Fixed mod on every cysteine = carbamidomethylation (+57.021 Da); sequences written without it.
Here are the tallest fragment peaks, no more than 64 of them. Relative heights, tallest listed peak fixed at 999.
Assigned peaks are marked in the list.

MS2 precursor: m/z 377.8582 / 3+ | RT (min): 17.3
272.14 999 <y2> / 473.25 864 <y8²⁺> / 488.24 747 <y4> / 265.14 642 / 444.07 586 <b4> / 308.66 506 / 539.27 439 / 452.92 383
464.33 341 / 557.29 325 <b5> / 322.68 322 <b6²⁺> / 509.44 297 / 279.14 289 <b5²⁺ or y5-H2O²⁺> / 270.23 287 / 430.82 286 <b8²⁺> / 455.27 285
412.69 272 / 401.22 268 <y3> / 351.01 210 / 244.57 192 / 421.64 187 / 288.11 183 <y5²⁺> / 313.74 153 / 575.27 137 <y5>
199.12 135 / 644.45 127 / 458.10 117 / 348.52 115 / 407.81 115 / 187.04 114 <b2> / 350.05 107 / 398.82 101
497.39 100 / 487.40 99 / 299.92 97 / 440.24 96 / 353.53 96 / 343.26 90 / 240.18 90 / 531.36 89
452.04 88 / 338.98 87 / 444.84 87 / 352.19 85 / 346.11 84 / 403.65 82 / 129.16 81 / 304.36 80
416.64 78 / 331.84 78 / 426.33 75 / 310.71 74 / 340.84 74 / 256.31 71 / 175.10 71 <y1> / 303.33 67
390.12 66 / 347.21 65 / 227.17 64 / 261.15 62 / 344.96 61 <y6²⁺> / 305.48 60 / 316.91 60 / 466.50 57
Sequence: GEKELSSEPR
Probability correct: 99%
Other candidates: nothing close
Monoisotopic mass: 1130.5568 Da
Precursor mass error: -3.5 ppm
Explained intensity: 42%
Bond coverage: 7 of 9
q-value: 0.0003
Observed mass: 1130.553 Da
Stretches of unproven order: G1-E2, K3-E4

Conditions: The study's record names Mus musculus and Rattus norvegicus. Experimental condition: method: Orbitrap Elite, nanoLC-MS/MS, CID top-10, positive; genotype: Noelin-1/2/3 triple knockout; treatment: affinity purification with anti-GluA1-4 antibody mix. Proteins were subjected to digestion with trypsin. Which fragmentation method? CID. Low-resolution MS/MS; allow 0.5 m/z on fragment masses.